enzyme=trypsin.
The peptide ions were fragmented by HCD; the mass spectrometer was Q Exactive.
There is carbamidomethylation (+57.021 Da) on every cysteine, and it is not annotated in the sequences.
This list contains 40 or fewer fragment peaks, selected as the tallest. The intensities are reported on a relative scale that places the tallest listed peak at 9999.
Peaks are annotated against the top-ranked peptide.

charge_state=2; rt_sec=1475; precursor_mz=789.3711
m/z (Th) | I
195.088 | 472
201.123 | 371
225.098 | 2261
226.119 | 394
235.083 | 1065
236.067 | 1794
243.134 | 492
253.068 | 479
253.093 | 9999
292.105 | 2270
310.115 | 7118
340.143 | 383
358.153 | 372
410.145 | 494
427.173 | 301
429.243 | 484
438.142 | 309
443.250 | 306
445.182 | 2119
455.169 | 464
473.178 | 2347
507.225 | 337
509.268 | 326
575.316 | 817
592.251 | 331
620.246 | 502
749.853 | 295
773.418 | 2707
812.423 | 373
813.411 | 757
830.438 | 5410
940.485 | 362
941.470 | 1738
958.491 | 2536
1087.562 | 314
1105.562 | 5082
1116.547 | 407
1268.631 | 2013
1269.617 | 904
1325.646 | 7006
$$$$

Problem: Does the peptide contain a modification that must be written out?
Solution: None to report.

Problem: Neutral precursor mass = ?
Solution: In daltons, 1576.728, from (m/z − 1.00728) × 2.

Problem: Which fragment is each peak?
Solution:
ion	m/z
y5	575.316
y7 +PT	773.418
y8 +G	830.438
y9 +Q	958.491
y10 +F	1105.562
y11 +Y	1268.631
y12 +G	1325.646
b2 +DH	253.093
b3 +G	310.115
b4 +Y	473.178
b5 +F	620.246
y8-H2O	812.423
y8-NH3	813.411
y9-H2O	940.485
y9-NH3	941.470
y10-H2O	1087.562
b2-H2O	235.083
b3-H2O	292.105
b4-H2O	455.169
a2	225.098
a4	445.182
a5	592.251
int HG	195.088
int LE	243.134
int HGY	358.153

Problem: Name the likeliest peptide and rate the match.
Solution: DHGYFQGPTTGLER, very strong